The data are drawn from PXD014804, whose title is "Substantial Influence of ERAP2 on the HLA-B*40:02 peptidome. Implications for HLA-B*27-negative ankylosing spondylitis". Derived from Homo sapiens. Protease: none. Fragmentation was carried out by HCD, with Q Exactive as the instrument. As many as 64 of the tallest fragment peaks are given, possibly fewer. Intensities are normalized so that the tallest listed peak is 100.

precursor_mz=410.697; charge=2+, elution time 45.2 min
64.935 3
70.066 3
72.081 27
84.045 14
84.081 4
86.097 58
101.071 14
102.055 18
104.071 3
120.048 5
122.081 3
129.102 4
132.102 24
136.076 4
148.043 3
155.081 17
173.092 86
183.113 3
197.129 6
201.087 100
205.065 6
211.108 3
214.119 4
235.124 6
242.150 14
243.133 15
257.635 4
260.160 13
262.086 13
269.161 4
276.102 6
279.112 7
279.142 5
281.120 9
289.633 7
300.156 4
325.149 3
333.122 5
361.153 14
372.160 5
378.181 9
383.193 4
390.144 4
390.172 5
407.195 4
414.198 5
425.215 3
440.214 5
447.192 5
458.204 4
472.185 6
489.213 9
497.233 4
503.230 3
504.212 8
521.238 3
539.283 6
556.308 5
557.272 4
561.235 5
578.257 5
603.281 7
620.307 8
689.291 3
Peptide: AEVGGM(+15.99)QL
Match confidence: 75%
Neutral mass: 819.379 Da
Peaks accounted for:
- b2, 201.09
- a2, 173.09
- immonium L/I, 86.10
- immonium V, 72.08
- y1, 132.10
- immonium E, 102.06
- y2-NH3, 243.13
- immonium Q, 101.07
- int. VGGM(+15.99), 361.15
- immonium E-H2O, 84.05
- y2-H2O, 242.15
- int. GGM(+15.99), 262.09
- y2, 260.16
- y6, 620.31
- y5-NH3, 504.21
- y6-NH3, 603.28
- int. GM(+15.99), 205.07
- int. M(+15.99)Q, 276.10
- b5, 414.20
- y6-CH4SO, 556.31
- int. GM(+15.99)Q, 333.12
- y4-NH3, 447.19
- b6, 561.24
- y3-NH3, 390.17
- int. VGG, 214.12
- int. GGM(+15.99)Q, 390.14
- b3, 300.16
- y3, 407.20
- b6-CH4SO, 497.23
- y5, 521.24
- b7, 689.29